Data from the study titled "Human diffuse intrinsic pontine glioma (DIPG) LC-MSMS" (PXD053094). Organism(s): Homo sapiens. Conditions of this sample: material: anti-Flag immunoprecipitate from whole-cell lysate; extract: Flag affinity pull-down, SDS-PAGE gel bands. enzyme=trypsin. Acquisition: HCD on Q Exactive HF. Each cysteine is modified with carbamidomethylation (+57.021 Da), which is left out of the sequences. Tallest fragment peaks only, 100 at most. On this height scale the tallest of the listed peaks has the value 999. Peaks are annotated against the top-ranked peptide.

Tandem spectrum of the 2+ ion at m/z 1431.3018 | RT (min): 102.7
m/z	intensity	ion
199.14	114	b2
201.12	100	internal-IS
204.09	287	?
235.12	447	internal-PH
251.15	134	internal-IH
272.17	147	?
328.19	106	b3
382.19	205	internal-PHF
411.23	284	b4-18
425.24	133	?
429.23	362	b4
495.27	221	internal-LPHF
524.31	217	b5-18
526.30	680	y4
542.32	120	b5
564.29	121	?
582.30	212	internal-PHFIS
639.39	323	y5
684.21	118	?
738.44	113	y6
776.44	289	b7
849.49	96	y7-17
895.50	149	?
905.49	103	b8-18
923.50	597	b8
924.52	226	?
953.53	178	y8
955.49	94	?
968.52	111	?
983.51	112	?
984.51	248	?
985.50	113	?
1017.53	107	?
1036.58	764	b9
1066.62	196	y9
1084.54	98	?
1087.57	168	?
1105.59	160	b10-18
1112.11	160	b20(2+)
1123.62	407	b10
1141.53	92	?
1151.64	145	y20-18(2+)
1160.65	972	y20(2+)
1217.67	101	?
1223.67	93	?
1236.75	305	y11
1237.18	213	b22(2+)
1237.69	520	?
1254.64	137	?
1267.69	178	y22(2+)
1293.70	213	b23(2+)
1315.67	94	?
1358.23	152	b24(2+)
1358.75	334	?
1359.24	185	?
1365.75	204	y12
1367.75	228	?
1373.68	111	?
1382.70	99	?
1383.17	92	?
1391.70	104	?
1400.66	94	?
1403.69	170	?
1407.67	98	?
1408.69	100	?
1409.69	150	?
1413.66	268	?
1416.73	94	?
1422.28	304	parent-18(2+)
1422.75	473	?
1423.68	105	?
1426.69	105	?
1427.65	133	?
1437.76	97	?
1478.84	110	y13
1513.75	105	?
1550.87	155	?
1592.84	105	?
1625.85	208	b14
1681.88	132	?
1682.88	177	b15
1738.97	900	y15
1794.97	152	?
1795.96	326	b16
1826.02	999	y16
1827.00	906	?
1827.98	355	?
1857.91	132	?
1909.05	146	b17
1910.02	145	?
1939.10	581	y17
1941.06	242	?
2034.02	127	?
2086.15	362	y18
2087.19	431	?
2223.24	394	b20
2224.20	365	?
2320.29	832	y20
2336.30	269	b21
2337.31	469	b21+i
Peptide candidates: {"VVETLPHFISPYLEGILSQVIHLEK": "99%"}
Mods: none
Elemental formula: C135H213N31O37
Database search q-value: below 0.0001
Species: Homo sapiens
Neutral mass: 2860.589 Da
Stretches of unproven order: P6-H7, P11-Y12, S18-Q19